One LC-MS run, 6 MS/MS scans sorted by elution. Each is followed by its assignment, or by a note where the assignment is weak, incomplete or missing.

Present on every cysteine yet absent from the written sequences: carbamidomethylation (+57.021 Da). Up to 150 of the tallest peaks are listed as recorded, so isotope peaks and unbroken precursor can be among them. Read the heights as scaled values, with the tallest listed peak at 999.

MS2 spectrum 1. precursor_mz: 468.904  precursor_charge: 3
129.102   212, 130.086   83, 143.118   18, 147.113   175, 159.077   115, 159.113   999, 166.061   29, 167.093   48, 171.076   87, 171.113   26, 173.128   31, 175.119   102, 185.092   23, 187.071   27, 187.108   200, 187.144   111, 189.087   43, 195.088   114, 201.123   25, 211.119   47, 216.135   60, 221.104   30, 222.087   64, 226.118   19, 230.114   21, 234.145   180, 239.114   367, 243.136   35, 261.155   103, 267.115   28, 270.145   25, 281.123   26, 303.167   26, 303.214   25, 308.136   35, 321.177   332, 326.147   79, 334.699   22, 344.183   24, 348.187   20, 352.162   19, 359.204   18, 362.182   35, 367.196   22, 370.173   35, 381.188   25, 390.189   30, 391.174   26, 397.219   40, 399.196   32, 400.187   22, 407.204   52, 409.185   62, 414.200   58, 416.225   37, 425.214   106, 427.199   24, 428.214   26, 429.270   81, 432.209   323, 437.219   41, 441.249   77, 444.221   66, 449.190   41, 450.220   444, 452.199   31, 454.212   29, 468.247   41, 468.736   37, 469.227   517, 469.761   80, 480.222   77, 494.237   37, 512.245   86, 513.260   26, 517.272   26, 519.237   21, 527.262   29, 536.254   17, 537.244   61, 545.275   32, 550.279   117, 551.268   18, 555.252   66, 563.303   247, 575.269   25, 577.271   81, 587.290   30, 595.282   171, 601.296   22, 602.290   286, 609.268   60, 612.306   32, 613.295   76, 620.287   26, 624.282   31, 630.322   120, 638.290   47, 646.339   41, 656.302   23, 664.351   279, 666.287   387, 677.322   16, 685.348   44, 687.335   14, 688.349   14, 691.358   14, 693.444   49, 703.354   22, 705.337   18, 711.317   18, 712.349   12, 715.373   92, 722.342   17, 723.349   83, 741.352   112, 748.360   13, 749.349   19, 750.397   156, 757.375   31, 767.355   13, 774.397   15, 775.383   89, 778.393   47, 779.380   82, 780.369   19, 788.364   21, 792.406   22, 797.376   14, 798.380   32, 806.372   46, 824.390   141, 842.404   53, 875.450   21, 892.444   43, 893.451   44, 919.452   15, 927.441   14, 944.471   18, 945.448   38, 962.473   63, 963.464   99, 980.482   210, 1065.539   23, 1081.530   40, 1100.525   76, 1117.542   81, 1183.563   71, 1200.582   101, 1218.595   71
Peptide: unidentified

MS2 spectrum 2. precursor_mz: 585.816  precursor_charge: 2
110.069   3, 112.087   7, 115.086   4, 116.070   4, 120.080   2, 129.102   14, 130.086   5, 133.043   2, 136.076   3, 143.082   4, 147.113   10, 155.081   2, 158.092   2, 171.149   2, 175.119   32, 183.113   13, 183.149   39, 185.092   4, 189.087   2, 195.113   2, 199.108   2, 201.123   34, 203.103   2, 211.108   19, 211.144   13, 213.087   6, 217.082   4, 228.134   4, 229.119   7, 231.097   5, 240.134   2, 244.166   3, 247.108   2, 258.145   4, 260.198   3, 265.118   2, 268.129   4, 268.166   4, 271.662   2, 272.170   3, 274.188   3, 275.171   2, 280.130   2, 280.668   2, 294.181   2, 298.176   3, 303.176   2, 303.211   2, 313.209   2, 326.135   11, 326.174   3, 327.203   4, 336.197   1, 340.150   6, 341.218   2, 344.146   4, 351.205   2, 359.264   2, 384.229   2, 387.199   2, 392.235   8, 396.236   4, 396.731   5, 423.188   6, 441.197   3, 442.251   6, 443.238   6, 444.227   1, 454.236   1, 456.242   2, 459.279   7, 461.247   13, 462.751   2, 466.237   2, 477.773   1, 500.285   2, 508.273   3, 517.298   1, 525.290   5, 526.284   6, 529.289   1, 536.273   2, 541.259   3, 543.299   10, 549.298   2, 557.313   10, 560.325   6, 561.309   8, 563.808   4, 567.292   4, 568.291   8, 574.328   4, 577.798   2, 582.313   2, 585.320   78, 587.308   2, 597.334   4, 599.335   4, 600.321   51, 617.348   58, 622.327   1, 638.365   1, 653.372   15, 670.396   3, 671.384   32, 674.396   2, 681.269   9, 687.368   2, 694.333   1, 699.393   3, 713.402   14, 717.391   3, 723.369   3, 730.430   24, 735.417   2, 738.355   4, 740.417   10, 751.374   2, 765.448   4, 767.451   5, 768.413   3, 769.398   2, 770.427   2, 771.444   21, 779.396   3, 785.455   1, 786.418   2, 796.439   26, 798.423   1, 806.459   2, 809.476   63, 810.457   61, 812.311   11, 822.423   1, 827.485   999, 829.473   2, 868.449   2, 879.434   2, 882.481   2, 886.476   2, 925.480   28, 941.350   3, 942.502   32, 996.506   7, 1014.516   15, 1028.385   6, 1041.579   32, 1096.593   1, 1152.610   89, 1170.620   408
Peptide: EVDPIGTGGR(+14.02)R
ID confidence: fair, 80%
Explained peaks: {"175.119": "y1", "459.279": "y4", "560.325": "y5", "280.668": "y5^2", "617.348": "y6", "730.430": "y7", "827.485": "y8", "1041.579": "y10", "229.119": "b2", "344.146": "b3", "441.197": "b4", "996.506": "b10", "158.092": "y1-NH3", "442.251": "y4-NH3", "543.299": "y5-NH3", "271.662": "y5-H2O^2", "599.335": "y6-H2O", "600.321": "y6-NH3", "713.402": "y7-NH3", "809.476": "y8-H2O", "810.457": "y8-NH3", "925.480": "y9-NH3", "462.751": "y9-H2O^2", "211.108": "b2-H2O", "326.135": "b3-H2O", "423.188": "b4-H2O", "536.273": "b5-H2O", "694.333": "b7-H2O", "201.123": "a2", "1170.620": "precursor", "183.149": "internal PI-CO", "185.092": "internal DP-CO", "211.144": "internal PI", "213.087": "internal DP", "268.166": "internal PIG", "326.174": "internal DPI", "112.087": "imm(R-NH3)"}

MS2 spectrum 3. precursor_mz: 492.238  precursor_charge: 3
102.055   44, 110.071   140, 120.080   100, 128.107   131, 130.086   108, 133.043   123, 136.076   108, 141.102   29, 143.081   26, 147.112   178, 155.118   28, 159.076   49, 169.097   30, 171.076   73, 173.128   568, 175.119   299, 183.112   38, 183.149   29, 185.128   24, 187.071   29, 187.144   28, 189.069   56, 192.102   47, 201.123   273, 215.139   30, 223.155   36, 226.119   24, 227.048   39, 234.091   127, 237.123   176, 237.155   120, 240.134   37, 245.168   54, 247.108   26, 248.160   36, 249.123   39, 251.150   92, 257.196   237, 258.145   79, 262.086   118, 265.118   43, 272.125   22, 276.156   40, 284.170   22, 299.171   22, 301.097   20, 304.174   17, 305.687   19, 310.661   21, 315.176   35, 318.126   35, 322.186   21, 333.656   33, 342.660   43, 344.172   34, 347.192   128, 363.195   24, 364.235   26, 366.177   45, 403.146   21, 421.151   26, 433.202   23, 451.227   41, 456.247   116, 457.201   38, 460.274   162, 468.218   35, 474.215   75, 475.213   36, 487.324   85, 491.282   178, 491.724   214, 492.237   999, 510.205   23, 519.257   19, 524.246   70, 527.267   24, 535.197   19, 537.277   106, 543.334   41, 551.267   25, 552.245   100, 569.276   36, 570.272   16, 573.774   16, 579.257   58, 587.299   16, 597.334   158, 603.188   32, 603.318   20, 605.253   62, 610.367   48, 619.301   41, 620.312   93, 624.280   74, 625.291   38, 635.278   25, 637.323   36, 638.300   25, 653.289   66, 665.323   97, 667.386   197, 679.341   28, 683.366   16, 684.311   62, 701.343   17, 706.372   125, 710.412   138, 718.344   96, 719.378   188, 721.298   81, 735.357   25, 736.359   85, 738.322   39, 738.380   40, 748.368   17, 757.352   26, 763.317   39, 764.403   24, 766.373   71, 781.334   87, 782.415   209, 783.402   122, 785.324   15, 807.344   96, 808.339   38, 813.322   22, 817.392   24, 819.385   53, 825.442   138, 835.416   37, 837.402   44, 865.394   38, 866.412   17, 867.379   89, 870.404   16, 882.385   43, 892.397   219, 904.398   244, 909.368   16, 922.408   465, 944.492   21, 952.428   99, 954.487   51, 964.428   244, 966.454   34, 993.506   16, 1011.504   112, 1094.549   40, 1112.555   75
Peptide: VTCTGEDLHLAEK selected as M+2
ID confidence: good, 90%
Cleavages seen: 11 of 12
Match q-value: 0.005
Explained peaks: {"147.112": "y1", "276.156": "y2", "347.192": "y3", "460.274": "y4", "597.334": "y5", "299.171": "y5^2", "710.412": "y6", "825.442": "y7", "954.487": "y8", "1011.504": "y9", "1112.555": "y10", "201.123": "b2", "130.086": "y1-NH3", "258.145": "y2-H2O", "993.506": "y9-H2O", "1094.549": "y10-H2O", "183.112": "b2-H2O", "173.128": "a2", "322.186": "internal HLA", "364.235": "internal LHL", "366.177": "internal DLH", "403.146": "internal TGED", "451.227": "internal HLAE", "102.055": "imm(E)", "110.071": "imm(H)", "133.043": "imm(C(cam))"}

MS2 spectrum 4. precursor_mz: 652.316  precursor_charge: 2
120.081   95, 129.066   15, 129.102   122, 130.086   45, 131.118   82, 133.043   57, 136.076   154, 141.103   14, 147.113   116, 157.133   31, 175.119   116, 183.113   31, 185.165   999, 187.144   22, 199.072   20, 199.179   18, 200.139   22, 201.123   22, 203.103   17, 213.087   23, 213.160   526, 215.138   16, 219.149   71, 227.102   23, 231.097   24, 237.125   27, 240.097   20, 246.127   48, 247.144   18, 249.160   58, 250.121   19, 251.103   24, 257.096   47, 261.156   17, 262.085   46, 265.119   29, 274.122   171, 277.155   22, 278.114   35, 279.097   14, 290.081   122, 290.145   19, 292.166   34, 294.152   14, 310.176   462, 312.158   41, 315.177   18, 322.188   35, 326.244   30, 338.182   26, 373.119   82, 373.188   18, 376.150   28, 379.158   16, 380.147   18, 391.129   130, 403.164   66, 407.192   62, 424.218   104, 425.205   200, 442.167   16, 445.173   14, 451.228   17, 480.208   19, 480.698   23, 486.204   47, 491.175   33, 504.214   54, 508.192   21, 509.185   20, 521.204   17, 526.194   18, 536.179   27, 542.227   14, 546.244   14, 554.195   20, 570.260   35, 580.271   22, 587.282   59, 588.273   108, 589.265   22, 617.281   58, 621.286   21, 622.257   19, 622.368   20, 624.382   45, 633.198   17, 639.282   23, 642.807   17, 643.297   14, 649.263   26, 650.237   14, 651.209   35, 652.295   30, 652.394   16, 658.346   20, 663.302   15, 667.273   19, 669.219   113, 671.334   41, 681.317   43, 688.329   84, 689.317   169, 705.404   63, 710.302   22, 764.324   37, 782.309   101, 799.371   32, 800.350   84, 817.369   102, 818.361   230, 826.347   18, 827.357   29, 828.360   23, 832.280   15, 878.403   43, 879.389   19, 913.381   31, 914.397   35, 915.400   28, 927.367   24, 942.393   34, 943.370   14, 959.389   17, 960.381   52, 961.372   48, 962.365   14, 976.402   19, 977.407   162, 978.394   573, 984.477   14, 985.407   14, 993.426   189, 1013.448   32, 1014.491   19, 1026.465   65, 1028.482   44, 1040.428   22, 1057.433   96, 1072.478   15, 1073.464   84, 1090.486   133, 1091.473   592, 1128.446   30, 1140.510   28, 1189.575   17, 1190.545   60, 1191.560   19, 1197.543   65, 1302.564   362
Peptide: LVLCETYN(+0.98)YK
ID confidence: firm, 98%
Cleavages seen: 9 of 9
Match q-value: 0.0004
Explained peaks: {"147.113": "y1", "310.176": "y2", "425.205": "y3", "588.273": "y4", "689.317": "y5", "818.361": "y6", "978.394": "y7", "1091.473": "y8", "546.244": "y8^2", "1190.545": "y9", "213.160": "b2", "326.244": "b3", "129.102": "y1-H2O", "130.086": "y1-NH3", "292.166": "y2-H2O", "407.192": "y3-H2O", "570.260": "y4-H2O", "800.350": "y6-H2O", "960.381": "y7-H2O", "961.372": "y7-NH3", "480.698": "y7-H2O^2", "1073.464": "y8-H2O", "1140.510": "b9-NH3", "185.165": "a2", "203.103": "internal ET-CO", "213.087": "internal ET-H2O", "231.097": "internal ET", "237.125": "internal TY-CO", "246.127": "internal LC-CO", "251.103": "internal YN(+0.98)-CO", "262.085": "internal CE-CO", "265.119": "internal TY", "274.122": "internal LC", "279.097": "internal YN(+0.98)", "290.081": "internal CE", "373.119": "internal CET-H2O", "380.147": "internal TYN(+0.98)", "391.129": "internal CET", "403.164": "internal LCE", "504.214": "internal LCET", "554.195": "internal CETY", "133.043": "imm(C(cam))", "136.076": "imm(Y)"}

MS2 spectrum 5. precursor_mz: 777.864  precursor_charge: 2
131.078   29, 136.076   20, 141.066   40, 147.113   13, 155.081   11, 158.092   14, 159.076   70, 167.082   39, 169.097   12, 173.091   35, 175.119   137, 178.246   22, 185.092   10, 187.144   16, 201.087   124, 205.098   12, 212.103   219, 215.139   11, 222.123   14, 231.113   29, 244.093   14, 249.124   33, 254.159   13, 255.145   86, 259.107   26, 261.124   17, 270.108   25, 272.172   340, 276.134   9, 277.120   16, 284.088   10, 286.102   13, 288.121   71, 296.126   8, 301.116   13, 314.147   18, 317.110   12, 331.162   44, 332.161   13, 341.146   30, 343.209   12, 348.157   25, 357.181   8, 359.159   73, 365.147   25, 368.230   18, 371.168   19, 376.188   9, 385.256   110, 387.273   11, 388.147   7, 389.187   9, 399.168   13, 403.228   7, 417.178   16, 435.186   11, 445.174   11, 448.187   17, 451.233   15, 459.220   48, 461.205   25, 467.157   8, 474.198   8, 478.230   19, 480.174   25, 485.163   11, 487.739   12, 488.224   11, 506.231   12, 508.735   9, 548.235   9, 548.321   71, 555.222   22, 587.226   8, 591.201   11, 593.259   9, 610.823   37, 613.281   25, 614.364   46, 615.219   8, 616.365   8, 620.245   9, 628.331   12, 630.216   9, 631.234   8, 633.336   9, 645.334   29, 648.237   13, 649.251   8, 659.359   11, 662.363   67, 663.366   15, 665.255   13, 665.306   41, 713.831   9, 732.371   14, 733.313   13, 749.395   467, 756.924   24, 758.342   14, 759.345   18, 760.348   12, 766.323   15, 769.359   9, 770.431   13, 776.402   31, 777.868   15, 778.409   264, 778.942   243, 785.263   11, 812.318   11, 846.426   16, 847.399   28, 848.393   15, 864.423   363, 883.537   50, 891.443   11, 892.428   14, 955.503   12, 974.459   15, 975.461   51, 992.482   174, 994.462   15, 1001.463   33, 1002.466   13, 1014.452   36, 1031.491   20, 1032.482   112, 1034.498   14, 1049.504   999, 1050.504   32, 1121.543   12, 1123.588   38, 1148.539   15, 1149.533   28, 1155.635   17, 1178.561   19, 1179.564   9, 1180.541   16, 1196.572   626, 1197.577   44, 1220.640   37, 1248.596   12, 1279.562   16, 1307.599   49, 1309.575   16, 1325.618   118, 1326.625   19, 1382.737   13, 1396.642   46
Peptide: not identified

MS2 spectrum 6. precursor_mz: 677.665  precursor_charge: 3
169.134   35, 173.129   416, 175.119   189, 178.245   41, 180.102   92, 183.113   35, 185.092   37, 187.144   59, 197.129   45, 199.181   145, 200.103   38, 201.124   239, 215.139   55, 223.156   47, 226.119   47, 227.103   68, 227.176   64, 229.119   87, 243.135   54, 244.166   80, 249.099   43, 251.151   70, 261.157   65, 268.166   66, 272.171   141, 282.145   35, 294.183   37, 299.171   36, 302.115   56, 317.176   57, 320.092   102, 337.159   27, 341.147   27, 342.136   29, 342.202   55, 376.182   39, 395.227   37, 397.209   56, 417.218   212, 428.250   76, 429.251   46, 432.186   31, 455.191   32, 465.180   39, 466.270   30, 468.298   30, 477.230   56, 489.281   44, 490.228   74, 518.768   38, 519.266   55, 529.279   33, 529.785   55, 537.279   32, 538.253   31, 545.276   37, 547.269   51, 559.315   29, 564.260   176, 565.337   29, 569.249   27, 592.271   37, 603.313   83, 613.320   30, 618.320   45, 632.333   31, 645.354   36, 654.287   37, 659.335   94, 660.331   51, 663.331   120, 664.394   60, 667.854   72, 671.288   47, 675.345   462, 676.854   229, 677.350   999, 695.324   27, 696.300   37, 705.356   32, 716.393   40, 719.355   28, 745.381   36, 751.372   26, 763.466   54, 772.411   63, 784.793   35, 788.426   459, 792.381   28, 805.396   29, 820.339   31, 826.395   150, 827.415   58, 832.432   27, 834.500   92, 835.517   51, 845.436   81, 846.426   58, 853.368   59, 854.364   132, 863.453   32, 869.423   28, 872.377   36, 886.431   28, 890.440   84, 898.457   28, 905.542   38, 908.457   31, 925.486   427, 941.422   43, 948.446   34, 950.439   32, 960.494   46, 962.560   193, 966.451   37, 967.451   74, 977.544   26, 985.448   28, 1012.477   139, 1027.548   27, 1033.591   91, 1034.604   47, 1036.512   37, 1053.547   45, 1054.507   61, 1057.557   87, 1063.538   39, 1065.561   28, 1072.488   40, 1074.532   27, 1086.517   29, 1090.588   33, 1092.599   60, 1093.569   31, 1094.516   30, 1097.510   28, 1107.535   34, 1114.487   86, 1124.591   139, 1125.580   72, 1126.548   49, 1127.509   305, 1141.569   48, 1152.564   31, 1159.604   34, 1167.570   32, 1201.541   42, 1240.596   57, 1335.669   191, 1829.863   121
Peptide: SIAAFEHDNSIELLNDNK selected as M+1
ID confidence: good, 90%
Cleavages seen: 10 of 17
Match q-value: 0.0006
Explained peaks: {"261.157": "y2", "376.182": "y3", "490.228": "y4", "603.313": "y5", "716.393": "y6", "845.436": "y7", "1159.604": "y10", "1829.863": "y16", "201.124": "b2", "985.448": "b9", "1072.488": "b10", "827.415": "y7-H2O", "1027.548": "y9-H2O", "1141.569": "y10-H2O", "183.113": "b2-H2O", "853.368": "b8-H2O", "173.129": "a2", "244.166": "a3"}

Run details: Recorded for this sample: organism: Cuerna striata; material: spermatostyles (pooled from several males); extract: SDS-PAGE gel slice, in-gel tryptic digest; fraction: gel slice 2. Cleaved with trypsin. Note that the instrument was Orbitrap Fusion Lumos.